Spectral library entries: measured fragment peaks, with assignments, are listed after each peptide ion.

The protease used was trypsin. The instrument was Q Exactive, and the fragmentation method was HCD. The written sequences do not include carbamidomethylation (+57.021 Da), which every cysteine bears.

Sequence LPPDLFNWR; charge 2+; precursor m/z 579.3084
84.044, 7 | 84.081, 7 | 86.096, 100 imm. L/I | 96.934, 3 | 98.060, 11 | 104.053, 5 | 110.071, 13 | 120.081, 52 imm. F
126.055, 9 | 129.067, 3 | 129.102, 8 | 130.050, 5 | 130.086, 5 | 132.081, 2 | 136.076, 13 | 137.761, 3
141.103, 4 | 143.118, 6 | 147.076, 11 | 147.113, 9 | 158.093, 6 y1-NH3+ | 159.077, 3 | 159.092, 7 imm. W | 161.092, 3
169.133, 5 | 171.113, 4 | 175.119, 22 y1+ | 183.150, 36 a2+ | 185.092, 7 int PD-CO | 185.128, 6 | 185.167, 3 | 187.107, 4
197.129, 4 | 199.072, 3 | 199.180, 3 | 201.124, 7 | 205.097, 3 | 211.144, 15 b2+ | 213.087, 18 int PD | 215.139, 5
216.098, 3 | 217.135, 4 | 217.435, 4 | 219.113, 4 | 224.138, 3 | 228.135, 3 | 233.165, 16 int LF-CO | 242.150, 3
245.132, 6 | 247.111, 29 | 247.213, 3 | 249.160, 5 | 261.162, 4 int LF | 263.139, 12 | 276.134, 3 | 296.195, 3
301.142, 29 | 310.139, 3 int PPD | 318.180, 4 | 326.171, 5 int PDL | 327.883, 3 | 344.169, 3 y2-NH3+ | 361.197, 3 y2+ | 416.195, 3
444.274, 6 | 444.920, 4 | 445.246, 3 | 445.772, 20 | 446.124, 12 | 446.265, 9 | 448.642, 3 | 474.241, 18 y7++
497.346, 3 | 522.766, 23 y8++ | 556.292, 3 | 622.308, 9 y4+ | 645.434, 3 | 702.949, 3 | 728.336, 6 | 735.389, 25 y5+
837.767, 3 | 850.425, 13 y6+ | 947.471, 38 y7+ | 1062.406, 3
How sure: firm, 99%